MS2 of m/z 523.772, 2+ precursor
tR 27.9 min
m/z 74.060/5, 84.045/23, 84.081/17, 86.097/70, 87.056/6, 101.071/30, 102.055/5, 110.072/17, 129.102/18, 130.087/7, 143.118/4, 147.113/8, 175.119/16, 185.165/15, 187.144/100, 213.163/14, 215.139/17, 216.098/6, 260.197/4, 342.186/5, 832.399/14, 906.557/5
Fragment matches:
  187.144 a2
  86.097 Imm-L/I
  84.045 Imm-E-18
  129.102 y1-18
  84.081 Imm-K-17
  215.139 b2
  832.399 y7
  147.113 y1
  130.087 y1-17
  87.056 Imm-N
  74.060 a1
  102.055 Imm-E
  260.197 y2
Shortlist:
* TIAENEELK (fairly high)
Modifications: none; Intensity explained: 73%; Observed mass: 1045.529 Da

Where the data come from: The sample was obtained from Microbacterium sp. LEw-1055. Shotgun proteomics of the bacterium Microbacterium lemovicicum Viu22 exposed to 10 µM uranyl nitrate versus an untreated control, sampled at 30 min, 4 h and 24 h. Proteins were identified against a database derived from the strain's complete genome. Conditions of this sample: strain: Viu22. The proteins underwent trypsin digestion. Instrument = Q Exactive HF.